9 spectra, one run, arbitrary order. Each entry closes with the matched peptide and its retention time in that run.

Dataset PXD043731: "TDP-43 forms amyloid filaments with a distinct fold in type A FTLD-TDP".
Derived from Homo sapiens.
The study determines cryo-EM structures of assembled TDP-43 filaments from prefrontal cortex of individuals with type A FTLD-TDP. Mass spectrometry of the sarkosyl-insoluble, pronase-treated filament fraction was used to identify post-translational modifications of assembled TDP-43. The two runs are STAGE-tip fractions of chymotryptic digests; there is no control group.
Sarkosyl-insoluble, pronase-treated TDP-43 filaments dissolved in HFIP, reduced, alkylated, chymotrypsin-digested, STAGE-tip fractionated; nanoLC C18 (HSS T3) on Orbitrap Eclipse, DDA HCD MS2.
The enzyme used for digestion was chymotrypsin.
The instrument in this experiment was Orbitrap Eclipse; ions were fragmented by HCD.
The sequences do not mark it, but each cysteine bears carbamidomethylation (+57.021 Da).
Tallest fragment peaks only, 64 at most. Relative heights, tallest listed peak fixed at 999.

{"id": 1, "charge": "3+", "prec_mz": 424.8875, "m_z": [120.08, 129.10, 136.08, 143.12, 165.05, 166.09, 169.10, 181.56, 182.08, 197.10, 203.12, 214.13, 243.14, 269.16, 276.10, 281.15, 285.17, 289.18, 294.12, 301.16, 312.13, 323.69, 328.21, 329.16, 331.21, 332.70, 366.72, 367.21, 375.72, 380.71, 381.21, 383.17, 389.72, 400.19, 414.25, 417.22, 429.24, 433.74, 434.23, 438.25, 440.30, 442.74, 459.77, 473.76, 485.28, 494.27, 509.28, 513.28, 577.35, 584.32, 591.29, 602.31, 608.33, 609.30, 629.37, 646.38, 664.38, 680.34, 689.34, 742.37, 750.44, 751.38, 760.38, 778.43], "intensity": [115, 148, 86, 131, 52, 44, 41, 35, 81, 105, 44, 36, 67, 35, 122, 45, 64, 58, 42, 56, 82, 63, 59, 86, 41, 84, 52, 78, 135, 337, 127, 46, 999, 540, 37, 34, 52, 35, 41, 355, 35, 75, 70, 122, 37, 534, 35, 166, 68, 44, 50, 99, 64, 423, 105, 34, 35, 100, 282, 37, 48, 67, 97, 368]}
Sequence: RQDIASGRLPC
Conf.: confident
Alternative assignments: nothing close
Ions assigned: 276.10 (y2), 602.31 (y5), 689.34 (y6), 760.38 (y7), 285.17 (b2), 400.19 (b3), 513.28 (b4), 584.32 (b5), 442.74 (b8(2+)), 742.37 (y7-18), 383.17 (b3-17), 433.74 (b8-18(2+)), 485.28 (a4), 301.16 (int SGR), 414.25 (int SGRL)
RT: 28.7 min

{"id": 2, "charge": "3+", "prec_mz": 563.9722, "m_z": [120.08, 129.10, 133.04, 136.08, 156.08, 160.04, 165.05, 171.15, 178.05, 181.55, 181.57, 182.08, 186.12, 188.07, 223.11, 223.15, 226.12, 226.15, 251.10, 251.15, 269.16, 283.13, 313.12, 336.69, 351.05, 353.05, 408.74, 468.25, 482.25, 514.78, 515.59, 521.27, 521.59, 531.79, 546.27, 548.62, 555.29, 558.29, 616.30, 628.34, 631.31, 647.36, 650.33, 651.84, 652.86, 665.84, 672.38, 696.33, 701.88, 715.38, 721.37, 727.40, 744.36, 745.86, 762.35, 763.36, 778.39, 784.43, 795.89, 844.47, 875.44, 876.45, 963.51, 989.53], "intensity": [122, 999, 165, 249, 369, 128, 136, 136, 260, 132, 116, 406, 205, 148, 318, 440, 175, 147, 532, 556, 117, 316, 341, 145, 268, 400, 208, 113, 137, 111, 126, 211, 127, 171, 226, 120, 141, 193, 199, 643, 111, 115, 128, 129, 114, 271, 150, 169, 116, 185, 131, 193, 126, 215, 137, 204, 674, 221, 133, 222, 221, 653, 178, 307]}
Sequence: TRLAADVGKGAAQREF
Conf.: confident
Alternative assignments: nothing close
Ions assigned: 226.12 (y3(2+)), 650.33 (y5), 721.37 (y6), 778.39 (y7), 963.51 (y9), 482.25 (y9(2+)), 531.79 (y10(2+)), 186.12 (b3(2+)), 628.34 (b6), 727.40 (b7), 784.43 (b8), 558.29 (precursor-17(3+)), 120.08 (imm. F)
RT: 34.4 min

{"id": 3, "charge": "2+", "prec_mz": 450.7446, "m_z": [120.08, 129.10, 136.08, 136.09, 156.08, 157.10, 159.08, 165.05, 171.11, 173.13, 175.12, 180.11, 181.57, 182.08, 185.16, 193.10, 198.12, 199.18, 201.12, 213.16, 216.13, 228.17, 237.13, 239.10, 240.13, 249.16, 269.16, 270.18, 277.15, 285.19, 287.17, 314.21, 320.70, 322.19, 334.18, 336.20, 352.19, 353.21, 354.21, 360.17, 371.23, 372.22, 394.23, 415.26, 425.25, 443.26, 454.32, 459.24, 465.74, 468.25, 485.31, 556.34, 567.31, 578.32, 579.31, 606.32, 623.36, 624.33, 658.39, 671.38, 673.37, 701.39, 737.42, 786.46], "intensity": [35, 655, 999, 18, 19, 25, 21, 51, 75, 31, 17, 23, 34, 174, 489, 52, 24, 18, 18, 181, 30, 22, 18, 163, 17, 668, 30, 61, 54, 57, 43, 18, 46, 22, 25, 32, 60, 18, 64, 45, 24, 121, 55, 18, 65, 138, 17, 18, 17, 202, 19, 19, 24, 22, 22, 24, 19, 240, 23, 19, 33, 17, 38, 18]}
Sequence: YIGVKSAY
Conf.: confident
Alternative assignments: nothing close
Ions assigned: 182.08 (y1), 468.25 (y4), 567.31 (y5), 624.33 (y6), 737.42 (y7), 277.15 (b2), 334.18 (b3), 606.32 (y6-18), 701.39 (b7-18), 249.16 (a2), 129.10 (int GV-28), 157.10 (int GV), 159.08 (int SA), 171.11 (int IG), 198.12 (int KS-18), 216.13 (int KS), 228.17 (int VK), 269.16 (int KSA-18), 270.18 (int IGV), 285.19 (int GVK), 287.17 (int KSA), 372.22 (int GVKS), 136.08 (imm. Y)
RT: 35.9 min

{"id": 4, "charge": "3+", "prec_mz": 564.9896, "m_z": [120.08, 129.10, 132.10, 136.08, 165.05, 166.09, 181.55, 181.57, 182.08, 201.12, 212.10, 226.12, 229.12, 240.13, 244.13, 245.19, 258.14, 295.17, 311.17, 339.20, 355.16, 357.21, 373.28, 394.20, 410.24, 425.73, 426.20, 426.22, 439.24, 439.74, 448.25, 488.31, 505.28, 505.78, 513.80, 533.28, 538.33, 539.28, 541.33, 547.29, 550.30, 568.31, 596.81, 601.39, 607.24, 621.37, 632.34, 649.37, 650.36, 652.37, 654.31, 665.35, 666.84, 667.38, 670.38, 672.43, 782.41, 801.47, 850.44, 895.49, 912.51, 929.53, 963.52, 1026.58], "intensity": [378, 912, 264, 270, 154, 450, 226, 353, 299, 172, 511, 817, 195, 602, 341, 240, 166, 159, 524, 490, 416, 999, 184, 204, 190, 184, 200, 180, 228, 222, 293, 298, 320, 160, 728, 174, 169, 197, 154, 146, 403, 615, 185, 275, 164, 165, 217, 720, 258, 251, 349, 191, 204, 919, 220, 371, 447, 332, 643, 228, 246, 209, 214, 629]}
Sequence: EKVPNVPQEALDKLL
Conf.: confident
Alternative assignments: nothing close
Ions assigned: 132.10 (y1), 245.19 (y2), 373.28 (y3), 488.31 (y4), 601.39 (y5), 672.43 (y6), 801.47 (y7), 929.53 (y8), 1026.58 (y9), 513.80 (y9(2+)), 258.14 (b2), 357.21 (b3), 568.31 (b5), 667.38 (b6), 912.51 (y8-17), 505.28 (y9-17(2+)), 240.13 (b2-18), 339.20 (b3-18), 550.30 (b5-18), 649.37 (b6-18), 201.12 (int LD-28), 212.10 (int PN), 226.12 (int PQ), 229.12 (int LD), 244.13 (int DK), 311.17 (int VPN), 355.16 (int PQE), 410.24 (int VPNV), 539.28 (int PQEAL), 654.31 (int PQEALD)
RT: 96.4 min

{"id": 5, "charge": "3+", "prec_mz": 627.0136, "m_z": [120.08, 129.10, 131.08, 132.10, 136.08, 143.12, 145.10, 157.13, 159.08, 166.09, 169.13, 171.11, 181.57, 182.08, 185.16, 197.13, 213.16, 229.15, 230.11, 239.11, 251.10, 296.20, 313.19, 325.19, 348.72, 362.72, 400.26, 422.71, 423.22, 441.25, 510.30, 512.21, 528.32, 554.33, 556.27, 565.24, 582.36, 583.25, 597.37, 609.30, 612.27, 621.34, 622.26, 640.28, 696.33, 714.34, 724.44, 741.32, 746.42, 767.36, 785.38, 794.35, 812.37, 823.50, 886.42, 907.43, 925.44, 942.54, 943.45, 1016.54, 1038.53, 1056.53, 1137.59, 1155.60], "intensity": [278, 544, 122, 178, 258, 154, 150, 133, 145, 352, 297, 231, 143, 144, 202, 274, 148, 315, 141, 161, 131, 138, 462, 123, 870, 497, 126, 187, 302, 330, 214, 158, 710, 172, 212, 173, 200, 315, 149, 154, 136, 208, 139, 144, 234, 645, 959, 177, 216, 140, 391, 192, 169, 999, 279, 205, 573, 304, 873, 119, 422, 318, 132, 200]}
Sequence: VAKTQPVVLGTASADHTAL
Conf.: confident
Alternative assignments: nothing close
Ions assigned: 132.10 (y1), 441.25 (y4), 556.27 (y5), 714.34 (y7), 785.38 (y8), 886.42 (y9), 943.45 (y10), 1056.53 (y11), 1155.60 (y12), 171.11 (b2), 400.26 (b4), 528.32 (b5), 313.19 (b6(2+)), 724.44 (b7), 362.72 (b7(2+)), 823.50 (b8), 609.30 (y6-18), 696.33 (y7-18), 767.36 (y8-18), 925.44 (y10-18), 1038.53 (y11-18), 1137.59 (y12-18), 510.30 (b5-18), 143.12 (a2), 621.34 (precursor-17(3+)), 131.08 (int GT-28), 159.08 (int GT), 169.13 (int PV-28), 185.16 (int VL-28), 197.13 (int PV), 213.16 (int VL), 230.11 (int TQ), 239.11 (int HT), 296.20 (int PVV), 325.19 (int QPV)
RT: 53.8 min

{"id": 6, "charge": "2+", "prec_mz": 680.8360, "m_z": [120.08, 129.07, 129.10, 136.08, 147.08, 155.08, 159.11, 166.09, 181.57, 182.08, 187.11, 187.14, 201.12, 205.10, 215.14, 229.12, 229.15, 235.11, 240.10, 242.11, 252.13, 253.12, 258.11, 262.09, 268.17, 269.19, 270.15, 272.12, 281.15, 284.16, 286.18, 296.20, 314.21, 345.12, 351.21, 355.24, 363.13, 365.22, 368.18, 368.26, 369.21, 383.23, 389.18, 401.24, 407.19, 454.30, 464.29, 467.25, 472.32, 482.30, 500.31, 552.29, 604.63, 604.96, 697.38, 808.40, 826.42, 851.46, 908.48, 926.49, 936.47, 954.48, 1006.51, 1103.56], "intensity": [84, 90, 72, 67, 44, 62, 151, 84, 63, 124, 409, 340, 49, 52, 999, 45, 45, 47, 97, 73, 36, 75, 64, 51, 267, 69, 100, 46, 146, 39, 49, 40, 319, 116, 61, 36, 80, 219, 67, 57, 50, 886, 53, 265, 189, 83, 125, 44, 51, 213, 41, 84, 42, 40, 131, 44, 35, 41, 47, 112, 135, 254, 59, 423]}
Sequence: EQPPRFAQPGSF
Conf.: confident
Alternative assignments: nothing close
Ions assigned: 166.09 (y1), 253.12 (y2), 407.19 (y4), 1006.51 (y9), 1103.56 (y10), 552.29 (y10(2+)), 258.11 (b2), 826.42 (b7), 954.48 (b8), 235.11 (y2-18), 389.18 (y4-18), 240.10 (b2-18), 808.40 (b7-18), 936.47 (b8-18), 926.49 (a8), 242.11 (int PGS), 697.38 (int PPRFAQ), 120.08 (imm. F)
RT: 58.5 min

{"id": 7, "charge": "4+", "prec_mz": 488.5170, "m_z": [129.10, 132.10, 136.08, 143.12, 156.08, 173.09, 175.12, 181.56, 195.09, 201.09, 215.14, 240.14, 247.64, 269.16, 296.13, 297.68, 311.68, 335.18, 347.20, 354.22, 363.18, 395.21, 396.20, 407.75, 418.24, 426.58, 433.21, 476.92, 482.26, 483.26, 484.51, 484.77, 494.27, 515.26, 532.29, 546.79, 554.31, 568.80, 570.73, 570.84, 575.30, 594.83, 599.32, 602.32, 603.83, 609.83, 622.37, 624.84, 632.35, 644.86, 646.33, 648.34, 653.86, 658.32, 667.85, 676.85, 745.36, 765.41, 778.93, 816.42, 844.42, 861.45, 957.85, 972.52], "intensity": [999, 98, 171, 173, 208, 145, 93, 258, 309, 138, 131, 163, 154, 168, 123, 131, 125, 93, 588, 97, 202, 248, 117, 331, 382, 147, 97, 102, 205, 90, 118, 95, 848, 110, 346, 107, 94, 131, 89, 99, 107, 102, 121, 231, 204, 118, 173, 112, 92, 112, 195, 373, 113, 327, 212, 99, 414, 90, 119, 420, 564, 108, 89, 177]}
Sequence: HGTVVEGRKIEVNNATAR
Conf.: confident
Alternative assignments: nothing close
Ions assigned: 175.12 (y1), 347.20 (y3), 418.24 (y4), 532.29 (y5), 646.33 (y6), 778.93 (y14(2+)), 195.09 (b2), 296.13 (b3), 395.21 (b4), 494.27 (b5), 247.64 (b5(2+)), 603.83 (b11(2+)), 515.26 (y5-17), 594.83 (b11-18(2+)), 644.86 (b12-17(2+))
RT: 21.9 min

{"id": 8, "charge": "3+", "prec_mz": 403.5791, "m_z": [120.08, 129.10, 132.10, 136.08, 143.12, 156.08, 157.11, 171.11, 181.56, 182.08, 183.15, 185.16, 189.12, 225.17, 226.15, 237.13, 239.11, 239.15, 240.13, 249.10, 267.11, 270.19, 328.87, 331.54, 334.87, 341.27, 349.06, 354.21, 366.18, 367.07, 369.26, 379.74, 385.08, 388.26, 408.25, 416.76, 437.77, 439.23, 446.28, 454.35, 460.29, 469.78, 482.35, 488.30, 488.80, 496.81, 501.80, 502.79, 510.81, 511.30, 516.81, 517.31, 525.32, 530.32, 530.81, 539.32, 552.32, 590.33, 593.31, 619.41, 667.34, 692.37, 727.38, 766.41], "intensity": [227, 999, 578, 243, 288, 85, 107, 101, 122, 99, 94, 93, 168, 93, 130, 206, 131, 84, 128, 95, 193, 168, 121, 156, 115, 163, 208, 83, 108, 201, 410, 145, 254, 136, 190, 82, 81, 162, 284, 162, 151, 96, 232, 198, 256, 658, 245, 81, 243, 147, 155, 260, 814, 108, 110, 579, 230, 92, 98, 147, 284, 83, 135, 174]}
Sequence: RIVIHRGSTGL
Conf.: confident
Alternative assignments: nothing close
Ions assigned: 132.10 (y1), 189.12 (y2), 590.33 (y6), 727.38 (y7), 270.19 (b2), 369.26 (b3), 482.35 (b4), 619.41 (b5), 388.26 (b6(2+)), 416.76 (b7(2+)), 460.29 (b8(2+)), 510.81 (b9(2+)), 539.32 (b10(2+)), 171.11 (y2-18), 379.74 (b6-17(2+)), 408.25 (b7-17(2+)), 501.80 (b9-18(2+)), 530.32 (b10-18(2+)), 530.81 (b10-17(2+)), 341.27 (a3), 454.35 (a4)
RT: 25.0 min

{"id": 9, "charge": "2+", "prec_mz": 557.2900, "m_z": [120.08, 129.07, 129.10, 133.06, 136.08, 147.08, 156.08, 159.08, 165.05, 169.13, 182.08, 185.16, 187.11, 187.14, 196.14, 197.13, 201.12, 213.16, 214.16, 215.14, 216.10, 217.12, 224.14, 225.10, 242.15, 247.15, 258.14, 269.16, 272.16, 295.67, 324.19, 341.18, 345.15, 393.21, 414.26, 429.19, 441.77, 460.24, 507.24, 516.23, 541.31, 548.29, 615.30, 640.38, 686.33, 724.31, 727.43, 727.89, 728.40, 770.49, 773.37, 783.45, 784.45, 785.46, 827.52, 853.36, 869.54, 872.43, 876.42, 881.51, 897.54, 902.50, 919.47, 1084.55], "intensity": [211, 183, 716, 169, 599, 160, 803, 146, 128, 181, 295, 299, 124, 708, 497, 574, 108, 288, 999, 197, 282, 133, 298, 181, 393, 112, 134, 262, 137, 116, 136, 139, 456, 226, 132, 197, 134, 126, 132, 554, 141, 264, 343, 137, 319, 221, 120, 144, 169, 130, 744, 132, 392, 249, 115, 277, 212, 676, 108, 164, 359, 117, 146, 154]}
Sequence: QIVSAVSCIH
Conf.: confident
Alternative assignments: nothing close
Ions assigned: 156.08 (y1), 269.16 (y2), 429.19 (y3), 516.23 (y4), 615.30 (y5), 686.33 (y6), 773.37 (y7), 872.43 (y8), 242.15 (b2), 224.14 (b2-18), 324.19 (b3-17), 214.16 (a2), 548.29 (precursor-18(2+)), 258.14 (int VSA)
RT: 44.3 min